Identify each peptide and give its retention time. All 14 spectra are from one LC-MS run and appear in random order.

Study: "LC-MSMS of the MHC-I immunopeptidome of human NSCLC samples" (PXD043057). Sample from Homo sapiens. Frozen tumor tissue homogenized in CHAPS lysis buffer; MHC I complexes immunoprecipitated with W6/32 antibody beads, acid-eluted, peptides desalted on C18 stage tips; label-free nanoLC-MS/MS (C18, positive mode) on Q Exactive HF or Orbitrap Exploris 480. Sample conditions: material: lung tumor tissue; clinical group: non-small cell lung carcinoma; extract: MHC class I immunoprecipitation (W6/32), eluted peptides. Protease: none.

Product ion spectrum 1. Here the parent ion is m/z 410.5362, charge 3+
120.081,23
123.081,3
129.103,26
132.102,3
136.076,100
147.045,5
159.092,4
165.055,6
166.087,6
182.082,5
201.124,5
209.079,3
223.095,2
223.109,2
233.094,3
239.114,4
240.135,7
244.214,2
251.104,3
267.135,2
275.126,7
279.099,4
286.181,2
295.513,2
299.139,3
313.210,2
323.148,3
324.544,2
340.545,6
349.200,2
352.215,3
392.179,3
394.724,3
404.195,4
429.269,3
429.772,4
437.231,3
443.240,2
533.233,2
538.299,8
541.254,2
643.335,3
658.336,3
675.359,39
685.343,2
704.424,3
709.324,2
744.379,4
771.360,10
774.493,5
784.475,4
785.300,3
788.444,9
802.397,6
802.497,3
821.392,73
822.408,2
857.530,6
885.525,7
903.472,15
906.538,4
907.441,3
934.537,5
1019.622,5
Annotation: 132.102 (y1 +L), 538.299 (y4 +RSY), 675.359 (y5 +H), 788.444 (y6 +I), 394.724 (y6++), 903.472 (y7 +D), 658.336 (y5-NH3), 299.139 (a2), 136.076 (immonium Y)
Top hit: YYDIHRSYL
Reliability: 99%
Alternatives: none
Retention time: 68.9 min

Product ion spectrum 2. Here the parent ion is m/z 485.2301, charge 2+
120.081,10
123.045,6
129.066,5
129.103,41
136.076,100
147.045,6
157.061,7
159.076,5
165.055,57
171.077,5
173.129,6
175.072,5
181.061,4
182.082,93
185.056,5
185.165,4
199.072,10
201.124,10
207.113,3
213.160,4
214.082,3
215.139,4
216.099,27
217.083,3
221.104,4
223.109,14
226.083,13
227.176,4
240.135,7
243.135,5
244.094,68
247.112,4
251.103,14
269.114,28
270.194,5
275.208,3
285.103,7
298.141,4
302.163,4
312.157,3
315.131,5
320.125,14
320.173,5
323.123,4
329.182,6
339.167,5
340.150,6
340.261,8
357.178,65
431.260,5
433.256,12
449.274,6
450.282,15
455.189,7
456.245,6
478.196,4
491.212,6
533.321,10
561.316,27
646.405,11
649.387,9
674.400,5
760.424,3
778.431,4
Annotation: 182.082 (y1 +Y), 269.114 (y2 +S), 244.094 (b2 +NE), 357.178 (b3 +L), 456.245 (b4 +V), 251.103 (y2-H2O), 226.083 (b2-H2O), 339.167 (b3-H2O), 340.150 (b3-NH3), 216.099 (a2), 329.182 (a3), 157.061 (int SS-H2O), 159.076 (int TG), 173.129 (int VT-CO), 175.072 (int SS), 185.165 (int LV-CO), 201.124 (int VT), 213.160 (int LV), 215.139 (int EL-CO), 243.135 (int EL), 136.076 (immonium Y)
Top hit: NELVTGSSY
Reliability: 99%
Alternatives: none
Retention time: 52.4 min

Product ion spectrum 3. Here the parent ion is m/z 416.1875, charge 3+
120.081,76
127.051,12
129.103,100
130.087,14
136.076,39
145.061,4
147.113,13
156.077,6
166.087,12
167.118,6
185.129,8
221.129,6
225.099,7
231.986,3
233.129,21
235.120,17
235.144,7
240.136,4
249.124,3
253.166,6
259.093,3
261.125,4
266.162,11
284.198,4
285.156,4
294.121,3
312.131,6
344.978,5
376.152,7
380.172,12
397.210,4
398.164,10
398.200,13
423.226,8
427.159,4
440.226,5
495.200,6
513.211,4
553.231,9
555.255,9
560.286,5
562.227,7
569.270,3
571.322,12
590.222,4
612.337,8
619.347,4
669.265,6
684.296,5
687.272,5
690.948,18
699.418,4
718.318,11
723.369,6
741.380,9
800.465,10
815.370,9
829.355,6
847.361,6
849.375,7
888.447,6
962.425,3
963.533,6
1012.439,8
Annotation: 166.087 (y1 +F), 423.226 (y3 +KE), 560.286 (y4 +H), 849.375 (y7 +DSS), 1012.439 (y8 +Y), 555.255 (y9++ +P), 235.120 (b2 +HP), 513.211 (b4 +YD), 687.272 (b6 +SS), 380.172 (b3-H2O), 495.200 (b4-H2O), 669.265 (b6-H2O), 294.121 (int SSH-H2O), 312.131 (int SSH), 376.152 (int PYD), 427.159 (int DSSH), 440.226 (int SSHK), 120.081 (immonium F), 136.076 (immonium Y)
Top hit: HPYDSSHKEF
Reliability: 99%
Alternatives: none
Retention time: 27.8 min

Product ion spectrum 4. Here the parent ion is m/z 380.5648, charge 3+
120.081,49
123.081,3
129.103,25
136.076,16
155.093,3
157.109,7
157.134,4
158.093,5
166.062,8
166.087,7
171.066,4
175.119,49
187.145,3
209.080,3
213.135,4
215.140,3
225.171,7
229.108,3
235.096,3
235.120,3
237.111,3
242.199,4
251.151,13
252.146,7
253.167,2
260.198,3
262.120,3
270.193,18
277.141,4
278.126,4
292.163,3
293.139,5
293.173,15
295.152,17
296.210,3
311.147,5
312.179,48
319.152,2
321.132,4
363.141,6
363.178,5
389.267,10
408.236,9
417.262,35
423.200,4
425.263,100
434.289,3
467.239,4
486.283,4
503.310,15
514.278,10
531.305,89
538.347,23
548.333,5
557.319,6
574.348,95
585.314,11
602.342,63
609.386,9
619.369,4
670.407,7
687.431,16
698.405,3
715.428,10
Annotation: 175.119 (y1 +R), 312.179 (y2 +H), 425.263 (y3 +I), 213.135 (y3++), 538.347 (y4 +I), 609.386 (y5 +A), 270.193 (b2 +RL), 417.262 (b3 +F), 531.305 (b4 +N), 602.342 (b5 +A), 715.428 (b6 +I), 157.109 (y1-H2O), 158.093 (y1-NH3), 295.152 (y2-NH3), 408.236 (y3-NH3), 253.167 (b2-NH3), 514.278 (b4-NH3), 585.314 (b5-NH3), 698.405 (b6-NH3), 242.199 (a2), 389.267 (a3), 503.310 (a4), 574.348 (a5), 687.431 (a6), 251.151 (int IH), 262.120 (int FN), 120.081 (immonium F)
Top hit: RLFNAIIHR
Reliability: 99%
Alternatives: none
Retention time: 65.9 min

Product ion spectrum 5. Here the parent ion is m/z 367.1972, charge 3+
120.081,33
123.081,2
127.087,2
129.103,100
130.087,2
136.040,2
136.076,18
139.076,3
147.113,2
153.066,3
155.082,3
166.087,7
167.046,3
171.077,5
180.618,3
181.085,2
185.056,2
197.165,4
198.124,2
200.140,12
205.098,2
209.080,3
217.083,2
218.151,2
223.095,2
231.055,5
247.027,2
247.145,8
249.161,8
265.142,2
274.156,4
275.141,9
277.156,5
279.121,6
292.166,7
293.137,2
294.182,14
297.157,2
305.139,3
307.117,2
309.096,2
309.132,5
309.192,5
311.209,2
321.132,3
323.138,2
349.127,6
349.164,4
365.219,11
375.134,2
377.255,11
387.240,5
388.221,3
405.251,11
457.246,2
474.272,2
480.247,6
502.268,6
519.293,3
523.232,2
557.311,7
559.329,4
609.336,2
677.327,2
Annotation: 166.087 (y1 +F), 294.182 (y2 +K), 365.219 (y3 +A), 480.247 (y4 +D), 292.166 (b2 +KY), 405.251 (b3 +I), 519.293 (b4 +N), 277.156 (y2-NH3), 677.327 (y6-H2O), 274.156 (b2-H2O), 275.141 (b2-NH3), 387.240 (b3-H2O), 388.221 (b3-NH3), 502.268 (b4-NH3), 377.255 (a3), 120.081 (immonium F), 136.076 (immonium Y)
Top hit: KYINTDAKF
Reliability: 99%
Alternatives: none
Retention time: 53.6 min

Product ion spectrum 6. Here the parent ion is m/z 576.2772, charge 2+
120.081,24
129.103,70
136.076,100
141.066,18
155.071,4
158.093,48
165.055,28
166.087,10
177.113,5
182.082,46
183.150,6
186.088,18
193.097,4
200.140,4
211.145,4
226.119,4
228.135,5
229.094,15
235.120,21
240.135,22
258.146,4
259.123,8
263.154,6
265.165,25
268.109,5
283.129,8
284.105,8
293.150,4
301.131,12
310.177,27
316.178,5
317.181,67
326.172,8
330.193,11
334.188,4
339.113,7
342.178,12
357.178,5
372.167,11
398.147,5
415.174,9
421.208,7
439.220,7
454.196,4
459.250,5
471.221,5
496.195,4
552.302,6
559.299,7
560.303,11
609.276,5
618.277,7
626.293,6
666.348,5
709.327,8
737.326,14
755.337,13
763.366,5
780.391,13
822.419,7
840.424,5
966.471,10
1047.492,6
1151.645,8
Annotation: 182.082 (y1 +Y), 310.177 (y2 +K), 439.220 (y3 +E), 552.302 (y4 +L), 666.348 (y5 +N), 780.391 (y6 +N), 966.471 (y7 +W), 186.088 (b2 +NA), 372.167 (b3 +W), 293.150 (y2-NH3), 421.208 (y3-H2O), 763.366 (y6-NH3), 158.093 (a2), 342.178 (int NNL), 357.178 (int NLE), 415.174 (int WNN), 471.221 (int NNLE), 136.076 (immonium Y)
Top hit: NAWNNLEKY
Reliability: 99%
Alternatives: none
Retention time: 80.2 min

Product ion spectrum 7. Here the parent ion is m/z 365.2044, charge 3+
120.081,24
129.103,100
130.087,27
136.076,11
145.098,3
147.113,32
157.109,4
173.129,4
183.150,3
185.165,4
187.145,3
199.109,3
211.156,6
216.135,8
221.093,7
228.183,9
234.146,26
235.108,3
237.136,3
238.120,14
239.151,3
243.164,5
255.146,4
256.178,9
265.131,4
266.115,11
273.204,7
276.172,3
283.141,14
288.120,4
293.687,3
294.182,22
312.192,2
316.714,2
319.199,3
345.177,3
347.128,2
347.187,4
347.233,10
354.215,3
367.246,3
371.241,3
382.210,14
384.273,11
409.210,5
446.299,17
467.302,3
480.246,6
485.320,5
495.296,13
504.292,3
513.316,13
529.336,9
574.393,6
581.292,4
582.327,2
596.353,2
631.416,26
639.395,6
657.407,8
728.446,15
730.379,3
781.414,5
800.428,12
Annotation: 147.113 (y1 +K), 294.182 (y2 +F), 409.210 (y3 +D), 480.246 (y4 +A), 581.292 (y5 +T), 256.178 (b2 +RV), 384.273 (b3 +K), 513.316 (b4 +E), 800.428 (b7 +TAD), 129.103 (y1-H2O), 130.087 (y1-NH3), 276.172 (y2-H2O), 239.151 (b2-NH3), 367.246 (b3-NH3), 596.353 (b5-H2O), 228.183 (a2), 485.320 (a4), 288.120 (int TAD), 120.081 (immonium F)
Top hit: RVKETADFK
Reliability: 99%
Alternatives: none
Retention time: 20.9 min

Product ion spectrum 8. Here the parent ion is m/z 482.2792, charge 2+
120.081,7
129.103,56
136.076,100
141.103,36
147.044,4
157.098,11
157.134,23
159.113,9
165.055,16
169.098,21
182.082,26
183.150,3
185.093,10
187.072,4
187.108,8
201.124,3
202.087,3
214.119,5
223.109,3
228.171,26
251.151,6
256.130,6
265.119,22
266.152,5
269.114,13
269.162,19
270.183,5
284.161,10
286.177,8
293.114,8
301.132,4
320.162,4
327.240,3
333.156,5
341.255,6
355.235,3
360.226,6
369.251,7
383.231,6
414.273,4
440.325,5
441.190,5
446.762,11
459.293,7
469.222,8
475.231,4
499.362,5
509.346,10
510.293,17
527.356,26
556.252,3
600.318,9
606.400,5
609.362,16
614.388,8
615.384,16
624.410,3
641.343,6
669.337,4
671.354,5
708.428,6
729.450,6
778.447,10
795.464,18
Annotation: 182.082 (y1 +Y), 269.114 (y2 +S), 510.293 (y4 +KI), 609.362 (y5 +V), 708.428 (y6 +V), 795.464 (y7 +S), 446.762 (y8++ +P), 169.098 (b2 +AP), 256.130 (b3 +S), 383.231 (b8-NH3++), 141.103 (a2), 266.152 (int PSV-H2O), 284.161 (int PSV), 286.177 (int SVV), 327.240 (int VVK), 341.255 (int VKI), 414.273 (int SVVK), 440.325 (int VVKI), 624.410 (int PSVVKI), 136.076 (immonium Y)
Top hit: APSVVKISY
Reliability: 99%
Alternatives: none
Retention time: 68.2 min

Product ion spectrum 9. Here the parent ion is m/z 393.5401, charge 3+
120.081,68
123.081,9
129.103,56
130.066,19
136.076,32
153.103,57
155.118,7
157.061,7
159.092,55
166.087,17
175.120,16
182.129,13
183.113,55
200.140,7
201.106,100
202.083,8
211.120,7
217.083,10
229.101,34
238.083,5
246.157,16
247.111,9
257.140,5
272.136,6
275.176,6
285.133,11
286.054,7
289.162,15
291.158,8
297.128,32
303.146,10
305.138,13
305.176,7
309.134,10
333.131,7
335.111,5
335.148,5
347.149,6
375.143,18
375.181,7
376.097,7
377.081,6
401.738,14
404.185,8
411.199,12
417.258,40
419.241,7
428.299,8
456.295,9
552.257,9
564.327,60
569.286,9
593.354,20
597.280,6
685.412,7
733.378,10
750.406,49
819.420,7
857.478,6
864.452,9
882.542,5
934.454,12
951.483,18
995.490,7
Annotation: 175.120 (y1 +R), 289.162 (y2 +N), 417.258 (y3 +K), 564.327 (y4 +F), 750.406 (y5 +W), 864.452 (y6 +N), 951.483 (y7 +S), 272.136 (y2-NH3), 733.378 (y5-NH3), 934.454 (y7-NH3), 411.199 (b4-H2O), 597.280 (b5-H2O), 200.140 (a2), 120.081 (immonium F), 159.092 (immonium W)
Top hit: QVSNWFKNR
Reliability: 99%
Alternatives: none
Retention time: 63.6 min

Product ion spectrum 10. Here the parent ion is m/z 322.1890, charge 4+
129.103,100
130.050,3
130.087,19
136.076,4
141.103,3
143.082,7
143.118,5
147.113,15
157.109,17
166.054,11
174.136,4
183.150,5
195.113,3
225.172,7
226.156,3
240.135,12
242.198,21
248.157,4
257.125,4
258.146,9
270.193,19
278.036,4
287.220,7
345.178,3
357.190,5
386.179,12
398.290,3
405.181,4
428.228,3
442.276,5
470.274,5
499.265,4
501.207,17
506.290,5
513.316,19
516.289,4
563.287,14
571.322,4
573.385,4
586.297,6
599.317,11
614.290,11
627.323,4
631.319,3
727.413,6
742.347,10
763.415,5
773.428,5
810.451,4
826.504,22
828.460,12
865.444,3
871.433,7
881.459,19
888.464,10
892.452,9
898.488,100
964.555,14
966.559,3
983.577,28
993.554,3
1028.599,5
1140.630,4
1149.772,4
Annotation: 147.113 (y1 +K), 773.428 (y6), 888.464 (y7 +D), 270.193 (b2 +RL), 398.290 (b3 +K), 513.316 (b4 +D), 898.488 (b7 +NRD), 506.290 (b8++ +L), 129.103 (y1-H2O), 130.087 (y1-NH3), 258.146 (y2-NH3), 871.433 (y7-NH3), 248.157 (b4-H2O++), 881.459 (b7-NH3), 993.554 (b8-H2O), 242.198 (a2), 386.179 (int DNR), 499.265 (int NRDL), 501.207 (int DNRD)
Top hit: RLKDNRDLQK
Reliability: 99%
Alternatives: none
Retention time: 13.8 min

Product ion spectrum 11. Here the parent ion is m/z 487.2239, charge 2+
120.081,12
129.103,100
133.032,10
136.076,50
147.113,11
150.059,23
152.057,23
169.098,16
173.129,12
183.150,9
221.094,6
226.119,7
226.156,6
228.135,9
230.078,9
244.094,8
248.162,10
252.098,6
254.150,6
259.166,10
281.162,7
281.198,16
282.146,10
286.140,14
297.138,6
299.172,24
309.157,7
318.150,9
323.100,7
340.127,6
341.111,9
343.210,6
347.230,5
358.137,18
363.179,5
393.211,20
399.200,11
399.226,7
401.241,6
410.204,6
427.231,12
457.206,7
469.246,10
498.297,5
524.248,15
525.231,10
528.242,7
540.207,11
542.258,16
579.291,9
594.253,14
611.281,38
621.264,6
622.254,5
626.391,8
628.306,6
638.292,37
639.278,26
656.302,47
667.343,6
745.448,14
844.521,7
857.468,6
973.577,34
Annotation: 150.059 (y1 +M), 221.094 (y2 +A), 318.150 (y3 +P), 299.172 (b3 +QAV), 427.231 (b4 +Q), 542.258 (b5 +D), 656.302 (b6 +N), 281.162 (b3-H2O), 282.146 (b3-NH3), 410.204 (b4-NH3), 524.248 (b5-H2O), 525.231 (b5-NH3), 638.292 (b6-H2O), 639.278 (b6-NH3), 628.306 (a6), 358.137 (int QDN), 457.206 (int VQDN)
Top hit: QAVQDNPAM
Reliability: 99%
Alternatives: none
Retention time: 33.4 min

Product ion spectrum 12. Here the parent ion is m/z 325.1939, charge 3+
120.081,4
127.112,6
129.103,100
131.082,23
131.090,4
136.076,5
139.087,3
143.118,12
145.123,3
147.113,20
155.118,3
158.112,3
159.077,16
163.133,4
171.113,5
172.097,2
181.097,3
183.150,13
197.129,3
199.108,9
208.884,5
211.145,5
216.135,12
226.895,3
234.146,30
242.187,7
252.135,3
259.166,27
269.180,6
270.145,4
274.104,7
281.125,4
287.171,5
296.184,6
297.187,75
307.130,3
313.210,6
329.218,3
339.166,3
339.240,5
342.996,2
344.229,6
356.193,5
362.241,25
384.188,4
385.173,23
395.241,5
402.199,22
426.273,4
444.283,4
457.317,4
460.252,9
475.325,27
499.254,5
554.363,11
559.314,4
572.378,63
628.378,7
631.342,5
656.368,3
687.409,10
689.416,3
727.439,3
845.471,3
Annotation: 147.113 (y1 +K), 234.146 (y2 +S), 362.241 (y3 +K), 475.325 (y4 +L), 572.378 (y5 +P), 687.409 (y6 +D), 845.471 (y8 +SA), 216.135 (b2 +KS), 287.171 (b3 +A), 402.199 (b4 +D), 499.254 (b5 +P), 129.103 (y1-H2O), 344.229 (y3-H2O), 457.317 (y4-H2O), 554.363 (y5-H2O), 199.108 (b2-NH3), 270.145 (b3-NH3), 384.188 (b4-H2O), 385.173 (b4-NH3), 274.104 (int SAD), 329.218 (int LKS), 339.240 (int PLK), 426.273 (int PLKS)
Top hit: KSADPLKSK
Reliability: 99%
Alternatives: none
Retention time: 15.6 min

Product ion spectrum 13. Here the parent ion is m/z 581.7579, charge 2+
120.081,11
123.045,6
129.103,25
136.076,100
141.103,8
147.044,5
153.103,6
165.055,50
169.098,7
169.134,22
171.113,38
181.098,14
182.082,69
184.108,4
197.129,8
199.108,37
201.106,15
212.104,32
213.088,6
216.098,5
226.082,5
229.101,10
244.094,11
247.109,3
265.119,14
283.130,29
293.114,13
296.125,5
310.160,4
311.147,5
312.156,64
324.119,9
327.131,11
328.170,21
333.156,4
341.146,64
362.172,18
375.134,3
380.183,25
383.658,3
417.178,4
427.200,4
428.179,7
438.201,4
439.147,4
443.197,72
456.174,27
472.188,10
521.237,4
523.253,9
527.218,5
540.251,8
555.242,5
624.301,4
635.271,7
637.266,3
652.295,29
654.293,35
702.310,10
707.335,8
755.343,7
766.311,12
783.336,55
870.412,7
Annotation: 182.082 (y1 +Y), 283.130 (y2 +T), 380.183 (y3 +P), 229.101 (b2 +MP), 328.170 (b3 +V), 443.197 (b4 +D), 540.251 (b5 +P), 654.293 (b6 +N), 783.336 (b7 +E), 265.119 (y2-H2O), 362.172 (y3-H2O), 702.310 (y6-H2O), 310.160 (b3-H2O), 637.266 (b6-NH3), 766.311 (b7-NH3), 201.106 (a2), 755.343 (a7), 169.134 (int PV-CO), 171.113 (int PT-CO), 181.098 (int PT-H2O), 184.108 (int PN-CO), 197.129 (int PV), 199.108 (int PT), 212.104 (int PN), 213.088 (int DP), 216.098 (int NE-CO), 226.082 (int NE-H2O), 244.094 (int NE), 312.156 (int PVD), 327.131 (int DPN), 341.146 (int PNE), 438.201 (int PNEP), 456.174 (int DPNE), 523.253 (int PVDPN), 652.295 (int PVDPNE), 136.076 (immonium Y)
Top hit: MPVDPNEPTY
Reliability: 99%
Alternatives: none
Retention time: 56.6 min

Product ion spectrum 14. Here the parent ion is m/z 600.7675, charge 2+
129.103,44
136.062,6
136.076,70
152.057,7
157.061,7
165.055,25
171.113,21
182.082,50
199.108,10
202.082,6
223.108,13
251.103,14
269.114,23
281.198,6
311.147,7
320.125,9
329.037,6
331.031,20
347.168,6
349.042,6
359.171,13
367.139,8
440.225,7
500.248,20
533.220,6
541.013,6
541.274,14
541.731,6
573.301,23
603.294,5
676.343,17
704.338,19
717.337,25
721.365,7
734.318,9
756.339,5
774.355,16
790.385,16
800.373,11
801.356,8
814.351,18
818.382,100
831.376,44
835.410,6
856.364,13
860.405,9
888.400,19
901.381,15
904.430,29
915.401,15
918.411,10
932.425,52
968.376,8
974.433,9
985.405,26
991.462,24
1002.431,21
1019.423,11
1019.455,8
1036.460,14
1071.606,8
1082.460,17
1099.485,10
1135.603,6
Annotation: 182.082 (y1 +Y), 269.114 (y2 +S), 1002.431 (y8), 1099.485 (y9 +P), 199.108 (b2 +TP), 541.274 (b5 +ARD), 704.338 (b6 +Y), 818.382 (b7 +N), 932.425 (b8 +N), 1019.455 (b9 +S), 251.103 (y2-H2O), 985.405 (y8-NH3), 1082.460 (y9-NH3), 541.731 (y9-NH3++), 800.373 (b7-H2O), 801.356 (b7-NH3), 915.401 (b8-NH3), 171.113 (a2), 676.343 (a6), 790.385 (a7), 904.430 (a8), 991.462 (a9), 202.082 (int NS), 440.225 (int PARD), 603.294 (int PARDY), 717.337 (int PARDYN), 136.076 (immonium Y)
Top hit: TPARDYNNSY
Reliability: 99%
Alternatives: none
Retention time: 27.3 min